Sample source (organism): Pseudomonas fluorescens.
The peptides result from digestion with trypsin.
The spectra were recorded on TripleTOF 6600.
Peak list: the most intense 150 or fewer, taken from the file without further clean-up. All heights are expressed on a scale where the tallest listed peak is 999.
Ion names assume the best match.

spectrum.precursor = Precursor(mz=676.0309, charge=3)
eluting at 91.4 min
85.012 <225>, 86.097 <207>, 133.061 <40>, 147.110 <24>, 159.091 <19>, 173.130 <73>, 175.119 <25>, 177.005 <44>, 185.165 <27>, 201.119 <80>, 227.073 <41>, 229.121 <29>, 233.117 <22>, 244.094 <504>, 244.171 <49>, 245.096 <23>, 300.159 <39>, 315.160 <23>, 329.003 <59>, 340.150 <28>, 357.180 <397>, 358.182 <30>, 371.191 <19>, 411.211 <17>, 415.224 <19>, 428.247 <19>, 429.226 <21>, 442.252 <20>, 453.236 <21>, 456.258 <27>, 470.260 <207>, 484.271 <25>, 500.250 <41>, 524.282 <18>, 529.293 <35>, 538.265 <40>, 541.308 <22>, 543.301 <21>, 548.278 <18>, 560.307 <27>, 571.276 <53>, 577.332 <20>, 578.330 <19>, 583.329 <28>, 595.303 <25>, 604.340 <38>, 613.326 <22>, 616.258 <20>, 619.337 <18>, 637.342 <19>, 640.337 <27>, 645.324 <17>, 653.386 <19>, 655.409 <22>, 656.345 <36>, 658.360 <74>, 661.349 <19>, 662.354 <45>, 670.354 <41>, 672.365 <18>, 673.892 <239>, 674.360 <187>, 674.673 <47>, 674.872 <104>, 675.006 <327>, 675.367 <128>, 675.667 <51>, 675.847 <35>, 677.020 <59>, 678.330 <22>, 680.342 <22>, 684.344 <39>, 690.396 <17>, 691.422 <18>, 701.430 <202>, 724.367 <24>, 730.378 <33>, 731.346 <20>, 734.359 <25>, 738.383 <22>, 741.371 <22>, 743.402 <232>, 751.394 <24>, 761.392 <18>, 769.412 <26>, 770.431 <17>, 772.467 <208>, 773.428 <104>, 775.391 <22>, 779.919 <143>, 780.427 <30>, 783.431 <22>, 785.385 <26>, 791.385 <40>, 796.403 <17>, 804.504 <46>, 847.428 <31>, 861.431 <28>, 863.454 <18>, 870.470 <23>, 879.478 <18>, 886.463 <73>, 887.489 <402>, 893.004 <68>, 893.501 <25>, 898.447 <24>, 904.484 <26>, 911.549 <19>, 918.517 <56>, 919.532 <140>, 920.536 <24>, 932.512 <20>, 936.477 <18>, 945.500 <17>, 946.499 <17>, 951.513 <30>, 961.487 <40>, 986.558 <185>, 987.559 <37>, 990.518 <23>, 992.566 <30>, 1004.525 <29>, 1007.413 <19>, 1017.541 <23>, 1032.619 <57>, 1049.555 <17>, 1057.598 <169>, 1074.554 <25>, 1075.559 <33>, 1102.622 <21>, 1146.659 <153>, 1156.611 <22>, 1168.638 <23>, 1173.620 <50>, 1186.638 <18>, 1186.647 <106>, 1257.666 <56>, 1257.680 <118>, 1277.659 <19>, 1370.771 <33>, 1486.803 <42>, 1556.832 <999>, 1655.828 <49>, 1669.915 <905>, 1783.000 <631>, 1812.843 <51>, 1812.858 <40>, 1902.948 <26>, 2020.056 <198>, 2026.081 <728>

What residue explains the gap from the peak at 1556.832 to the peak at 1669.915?
Difference 113.083, in line with leucine or isoleucine (L/I) (residue mass 113.084).

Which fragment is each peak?
ion	m/z
imm. L/I	86.097
y(1)	175.119
int DL	229.121
b(2)	244.094
b(2)+i	245.096
int IAD	300.159
b(3)-NH3	340.150
b(3)	357.180
b(3)+i	358.182
int ADLA	371.191
b(4)-NH3	453.236
b(4)	470.260
b(5)-NH3	524.282
b(5)	541.308
precursor-NH3(3+)	670.354
y(6)	701.430
y(14)(2+)	743.402
b(7)-H2O	751.394
b(7)	769.412
y(7)	772.467
y(8)-NH3	870.470
y(8)	887.489
y(9)	986.558
y(9)+i	987.559
y(10)	1057.598
y(11)-H2O	1168.638
y(11)	1186.647
y(12)	1257.680
y(13)	1370.771
y(15)	1556.832
y(16)	1669.915
y(17)	1783.000
precursor	2026.081

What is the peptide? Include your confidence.
DQLIADLAEAVDAPKTTVR
P(correct): 99%
Close rivals: none found